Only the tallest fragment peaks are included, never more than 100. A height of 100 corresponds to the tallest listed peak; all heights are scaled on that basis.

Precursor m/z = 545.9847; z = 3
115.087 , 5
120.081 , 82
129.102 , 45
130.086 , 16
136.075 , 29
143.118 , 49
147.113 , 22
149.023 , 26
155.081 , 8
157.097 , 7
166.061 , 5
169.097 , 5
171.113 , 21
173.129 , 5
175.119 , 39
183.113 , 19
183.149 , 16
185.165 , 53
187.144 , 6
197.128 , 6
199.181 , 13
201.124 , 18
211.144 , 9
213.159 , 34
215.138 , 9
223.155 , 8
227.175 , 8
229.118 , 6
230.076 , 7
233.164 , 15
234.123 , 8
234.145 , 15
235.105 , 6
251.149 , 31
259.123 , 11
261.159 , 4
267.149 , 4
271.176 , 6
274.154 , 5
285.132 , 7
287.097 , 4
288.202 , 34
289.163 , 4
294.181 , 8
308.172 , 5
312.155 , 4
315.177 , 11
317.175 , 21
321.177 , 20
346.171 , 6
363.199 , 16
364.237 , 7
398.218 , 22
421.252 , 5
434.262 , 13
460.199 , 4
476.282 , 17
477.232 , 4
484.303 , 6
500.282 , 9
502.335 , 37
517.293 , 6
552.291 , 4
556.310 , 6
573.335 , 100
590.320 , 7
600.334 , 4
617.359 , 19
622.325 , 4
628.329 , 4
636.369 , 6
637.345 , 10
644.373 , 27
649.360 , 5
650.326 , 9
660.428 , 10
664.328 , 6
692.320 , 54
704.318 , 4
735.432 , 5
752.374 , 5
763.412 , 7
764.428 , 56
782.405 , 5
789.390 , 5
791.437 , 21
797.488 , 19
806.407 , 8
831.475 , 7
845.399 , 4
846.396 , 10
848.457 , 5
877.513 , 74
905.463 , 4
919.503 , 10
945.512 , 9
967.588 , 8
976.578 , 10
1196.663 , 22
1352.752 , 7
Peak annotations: 147.11 is y1, 234.15 is y2, 321.18 is y3, 434.26 is y4, 660.43 is y6, 797.49 is y7, 967.59 is y9, 484.30 is y9++, 1196.66 is y11, 1352.75 is y13, 171.11 is b2, 129.10 is y1-H2O, 130.09 is y1-NH3, 590.32 is y11-NH3++, 143.12 is a2
Peptide matches:
1) GLIGVNDGLHLILSSK 0.99
PTMs: none; Molecular formula: C73H126N20O22; Calculated mass: 1634.9356 Da; Backbone bonds with an ion: 10 of 15; Protein's organism: Schistosoma mansoni; Order taken from the database: G1-L2, G4-V5, N6-D7, G8-L9
Looks chimeric with: IVIFDTLIR/2 at m/z 545.34, with 175.12 is y1, 213.16 is b2, 288.20 is y2, 502.34 is y4, 617.36 is y5, 764.43 is y6, 877.51 is y7, 976.58 is y8

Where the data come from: In terms of species, the sample is from Schistosoma mansoni. Recorded for this sample: material: male posterior third (back end); time: adult, 45 days after mouse infection; sex: male. Digestion of the proteins employed trypsin.